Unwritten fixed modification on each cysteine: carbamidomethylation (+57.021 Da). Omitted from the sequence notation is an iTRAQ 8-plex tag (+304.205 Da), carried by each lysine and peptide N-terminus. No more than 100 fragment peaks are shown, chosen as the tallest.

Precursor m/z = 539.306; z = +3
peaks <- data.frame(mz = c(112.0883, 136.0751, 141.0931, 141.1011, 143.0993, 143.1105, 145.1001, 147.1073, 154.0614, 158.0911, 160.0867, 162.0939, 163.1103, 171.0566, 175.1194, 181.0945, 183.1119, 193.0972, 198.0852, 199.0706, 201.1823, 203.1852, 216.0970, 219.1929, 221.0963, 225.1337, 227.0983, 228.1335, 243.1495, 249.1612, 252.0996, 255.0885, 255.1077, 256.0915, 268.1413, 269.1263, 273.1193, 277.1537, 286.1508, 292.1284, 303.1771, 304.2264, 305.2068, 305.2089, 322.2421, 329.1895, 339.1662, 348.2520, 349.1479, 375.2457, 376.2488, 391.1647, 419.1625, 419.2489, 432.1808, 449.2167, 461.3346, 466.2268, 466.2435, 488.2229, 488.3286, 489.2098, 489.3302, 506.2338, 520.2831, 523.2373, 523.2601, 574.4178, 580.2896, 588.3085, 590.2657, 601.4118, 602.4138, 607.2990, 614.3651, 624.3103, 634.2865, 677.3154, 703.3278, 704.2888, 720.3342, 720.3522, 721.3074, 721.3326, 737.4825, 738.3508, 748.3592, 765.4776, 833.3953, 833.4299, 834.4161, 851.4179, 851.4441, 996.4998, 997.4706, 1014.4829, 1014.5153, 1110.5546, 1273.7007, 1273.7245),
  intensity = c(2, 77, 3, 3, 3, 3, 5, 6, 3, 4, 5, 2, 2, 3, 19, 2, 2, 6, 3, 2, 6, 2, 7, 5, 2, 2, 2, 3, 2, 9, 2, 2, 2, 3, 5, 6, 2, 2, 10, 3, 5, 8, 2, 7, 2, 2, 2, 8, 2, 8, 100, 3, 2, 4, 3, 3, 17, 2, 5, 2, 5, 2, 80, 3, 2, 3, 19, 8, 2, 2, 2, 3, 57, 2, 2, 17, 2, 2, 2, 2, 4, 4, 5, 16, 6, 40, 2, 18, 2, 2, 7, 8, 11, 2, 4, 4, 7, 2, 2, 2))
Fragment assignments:
m/z 175.1194: y1 +R
m/z 303.1771: y2 +Q
m/z 466.2435: y3 +Y
m/z 523.2601: y4 +G
m/z 624.3103: y5 +T
m/z 738.3508: y6 +N
m/z 851.4441: y7 +L
m/z 1014.5153: y8 +Y
m/z 376.2488: b1 +A
m/z 489.3302: b2 +I
m/z 602.4138: b3 +L
m/z 765.4776: b4 +Y
m/z 158.0911: y1-NH3
m/z 286.1508: y2-NH3
m/z 449.2167: y3-NH3
m/z 506.2338: y4-NH3
m/z 720.3342: y6-H2O
m/z 721.3326: y6-NH3
m/z 833.4299: y7-H2O
m/z 834.4161: y7-NH3
m/z 996.4998: y8-H2O
m/z 997.4706: y8-NH3
m/z 1110.5546: y9-NH3
m/z 348.2520: a1
m/z 461.3346: a2
m/z 574.4178: a3
m/z 737.4825: a4
m/z 198.0852: int. NT-H2O
m/z 216.0970: int. NT
m/z 228.1335: int. LN
m/z 249.1612: int. LY-CO
m/z 255.1077: int. NTG-H2O
m/z 273.1193: int. NTG
m/z 277.1537: int. LY
m/z 292.1284: int. YQ
m/z 349.1479: int. GYQ
m/z 112.0883: imm(R-NH3)
m/z 136.0751: imm(Y)
Plausible peptides:
* AILYLNTGYQR (confident)
Explained intensity: 75% | Cleavages seen: 10 of 10 | From protein: Alpha-2-macroglobulin (A2M, Q7SIH1) | Taxon: Bos taurus | Order taken from the database: none

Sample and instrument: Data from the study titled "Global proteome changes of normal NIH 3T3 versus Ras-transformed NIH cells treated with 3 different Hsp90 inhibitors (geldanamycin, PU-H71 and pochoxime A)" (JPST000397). The analysed material came from Mus musculus. The sample: material: cultured fibroblast cells; time: 24 h treatment; medium: DMEM with 10% fetal bovine serum; mixed in run: normal NIH-3T3 and Ras-transformed NIH-3T3 cells treated with vehicle (DMSO), geldanamycin, PU-H71 or pochoxime A. The proteins had been digested by trypsin. Instrument for these spectra: TripleTOF 5600.